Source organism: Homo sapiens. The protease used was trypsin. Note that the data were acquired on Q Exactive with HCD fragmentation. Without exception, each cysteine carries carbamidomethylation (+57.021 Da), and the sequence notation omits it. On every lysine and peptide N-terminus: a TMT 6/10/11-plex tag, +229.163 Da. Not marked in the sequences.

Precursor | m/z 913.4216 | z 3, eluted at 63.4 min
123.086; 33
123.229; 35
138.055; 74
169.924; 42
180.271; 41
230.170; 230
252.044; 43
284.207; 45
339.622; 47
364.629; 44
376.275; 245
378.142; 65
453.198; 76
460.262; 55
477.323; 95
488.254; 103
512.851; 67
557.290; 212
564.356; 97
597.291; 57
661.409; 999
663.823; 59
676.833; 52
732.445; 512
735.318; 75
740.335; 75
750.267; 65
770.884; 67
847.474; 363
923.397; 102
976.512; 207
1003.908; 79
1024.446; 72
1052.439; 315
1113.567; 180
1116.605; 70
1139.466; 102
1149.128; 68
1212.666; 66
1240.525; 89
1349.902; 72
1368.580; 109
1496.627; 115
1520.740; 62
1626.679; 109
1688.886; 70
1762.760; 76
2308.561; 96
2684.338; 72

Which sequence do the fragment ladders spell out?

With a charge of 3+, the precursor at m/z 913.4216 amounts to 2737.243 Da as a neutral molecule.

For the y series, read from the C-terminus and start from water plus a proton (19.018):
y1 376.275: +357.257 = K(+229.16)
y2 477.323: +101.048 = T
y3 564.356: +87.033 = S
y4 661.409: +97.053 = P
y5 732.445: +71.036 = A
y6 847.474: +115.029 = D
y7 976.512: +129.038 = E
y8 1113.567: +137.055 = H
Taking the last y ion from MH+ leaves 1624.68 = an unread stretch

b ladder from the N-terminus, baseline proton = 1.007:
b2 488.254: +487.247 = possibly E + E, after taking off the terminal +229.16
b4 735.318: +247.064 = maybe C(+57.02) + S; order not shown
b6 923.397: +188.079 = maybe G + M, or S + T; order not shown
b7 1052.439: +129.042 = E
b8 1139.466: +87.027 = S
b9 1240.525: +101.059 = T
b10 1368.580: +128.055 = Q
b11 1496.627: +128.047 = Q

Joining the ladders at b 1496.627 and y 1113.567: 129.06 = E

Putting the steps together: [gap 487.247][gap 247.064][gap 188.079]ESTQQEHEDAPSTK. This is not a full sequence.

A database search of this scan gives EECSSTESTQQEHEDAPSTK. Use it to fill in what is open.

The gap of 487.247 is [TMT6plex]-EE, calculated 487.248.
The gap of 247.064 is C[Carbamidomethyl]S, calculated 247.063.
The gap of 188.079 is ST, calculated 188.080.
Peptide mass: 2737.239 Da (calculated).

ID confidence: 0.99
Matched peaks:
  661.409 y4
  732.445 y5
  847.474 y6
  1052.439 b7
  376.275 y1
  230.170 intact tag
  557.290 y8²⁺
  976.512 y7
  1113.567 y8
  1496.627 b11
  1368.580 b10
  488.254 b2
  1139.466 b8
  923.397 b6
  564.356 y3
  477.323 y2
  1240.525 b9
  1003.908 b15²⁺
  735.318 b4
  1024.446 a7
  460.262 a2
  676.833 y10-H2O²⁺